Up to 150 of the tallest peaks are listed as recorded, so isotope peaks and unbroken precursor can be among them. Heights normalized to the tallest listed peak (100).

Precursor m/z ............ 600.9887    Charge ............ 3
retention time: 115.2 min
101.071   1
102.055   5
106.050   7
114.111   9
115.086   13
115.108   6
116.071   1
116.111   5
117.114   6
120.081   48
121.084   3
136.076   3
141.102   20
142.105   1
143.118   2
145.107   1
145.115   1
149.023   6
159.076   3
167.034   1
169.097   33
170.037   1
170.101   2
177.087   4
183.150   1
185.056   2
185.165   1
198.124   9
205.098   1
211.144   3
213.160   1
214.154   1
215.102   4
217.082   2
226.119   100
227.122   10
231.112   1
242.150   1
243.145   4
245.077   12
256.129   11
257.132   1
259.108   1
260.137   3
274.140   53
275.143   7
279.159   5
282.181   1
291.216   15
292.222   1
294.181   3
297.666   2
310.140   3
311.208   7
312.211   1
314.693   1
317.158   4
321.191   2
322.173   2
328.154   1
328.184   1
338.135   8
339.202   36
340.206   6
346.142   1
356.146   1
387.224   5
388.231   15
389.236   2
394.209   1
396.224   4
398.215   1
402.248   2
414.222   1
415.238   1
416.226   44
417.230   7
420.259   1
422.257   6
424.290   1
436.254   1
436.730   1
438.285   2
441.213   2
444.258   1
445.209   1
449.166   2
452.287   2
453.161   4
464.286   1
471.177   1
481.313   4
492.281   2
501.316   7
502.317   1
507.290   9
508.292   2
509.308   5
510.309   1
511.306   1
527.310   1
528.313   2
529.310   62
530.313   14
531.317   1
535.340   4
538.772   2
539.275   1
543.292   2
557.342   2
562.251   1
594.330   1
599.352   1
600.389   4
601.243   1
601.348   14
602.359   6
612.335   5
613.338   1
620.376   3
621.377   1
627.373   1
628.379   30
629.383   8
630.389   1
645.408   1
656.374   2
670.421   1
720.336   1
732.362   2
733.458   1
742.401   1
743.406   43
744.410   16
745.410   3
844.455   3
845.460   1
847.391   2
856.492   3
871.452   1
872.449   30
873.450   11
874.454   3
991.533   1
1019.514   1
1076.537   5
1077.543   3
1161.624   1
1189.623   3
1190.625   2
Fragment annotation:
* 106.050 = y1 +S
* 177.087 = y2 +A
* 274.140 = y3 +P
* 387.224 = y4 +I
* 612.335 = y6 +PQ
* 260.137 = b1 +[iTRAQ4plex]-D
* 317.158 = b2 +G
* 416.226 = b3 +V
* 529.310 = b4 +L
* 628.379 = b5 +V
* 743.406 = b6 +D
* 872.449 = b7 +E
* 1019.514 = b8 +F
* 1076.537 = b9 +G
* 1189.623 = b10 +L
* 159.076 = y2-18
* 256.129 = y3-18
* 594.330 = y6-18
* 398.215 = b3-18
* 388.231 = a3
* 501.316 = a4
* 844.455 = a7
* 1161.624 = a10
* 141.102 = internal PA-28
* 169.097 = internal PA
* 183.150 = internal LP-28
* 185.165 = internal VL-28
* 198.124 = internal PQ-28
* 205.098 = internal FG
* 211.144 = internal LP
* 213.160 = internal VL
* 214.154 = internal QI-28
* 215.102 = internal VD
* 217.082 = internal DE-28
* 226.119 = internal PQ
* 242.150 = internal QI
* 245.077 = internal DE
* 282.181 = internal IPA
* 339.202 = internal LPQ
* 396.224 = internal GLPQ
* 436.254 = internal PQIP
* 449.166 = internal DEFG
* 452.287 = internal LPQI
* 507.290 = internal PQIPA
* 101.071 = imm(Q)
* 102.055 = imm(E)
* 120.081 = imm(F)
* 114.111 = reporter
* 115.108 = reporter
* 116.111 = reporter
* 117.114 = reporter
* 121.084 = imm(F) iso1
* 142.105 = internal PA-28 iso1
* 170.101 = internal PA iso1
* 227.122 = internal PQ iso1
* 257.132 = y3-18 iso1
* 275.143 = y3 iso1
* 340.206 = internal LPQ iso1
* 389.236 = a3 iso1
* 417.230 = b3 iso1
* 502.317 = a4 iso1
* 508.292 = internal PQIPA iso1
* 530.313 = b4 iso1
* 531.317 = b4 iso2
* 613.338 = y6 iso1
* 629.383 = b5 iso1
* 630.389 = b5 iso2
* 744.410 = b6 iso1
* 745.410 = b6 iso2
* 845.460 = a7 iso1
* 873.450 = b7 iso1
* 874.454 = b7 iso2
* 1077.543 = b9 iso1
* 1190.625 = b10 iso1
Possible sequences:
#1 [iTRAQ4plex]-DGVLVDEFGLPQIPAS	0.99
Mods: an iTRAQ 4-plex tag on the N-terminus
Molecular formula: C79[13C]3H129N18[15N]O26
Precursor error: +0.9 ppm
Explained intensity: 80%
Bonds covered: 14 of 15
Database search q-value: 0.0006
Observed mass: 1799.944 Da
Order not fixed by the main ion series: P11-Q12

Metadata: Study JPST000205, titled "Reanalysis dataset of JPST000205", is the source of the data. The sample was obtained from Homo sapiens. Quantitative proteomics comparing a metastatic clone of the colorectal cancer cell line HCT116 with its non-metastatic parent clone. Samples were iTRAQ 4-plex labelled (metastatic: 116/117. iTRAQ 4-plex labelled peptides from HCT116 clones, SCX fractionation, reversed-phase LC-MS/MS on LTQ Orbitrap Velos with HCD (and CID) fragmentation. Experimental condition: strain: HCT116; material: cells; health: colorectal cancer; itraq mix: metastatic clone (116, 117) vs non-metastatic parent clone (114, 115). The digesting enzyme was trypsin. Measured on LTQ Orbitrap Velos.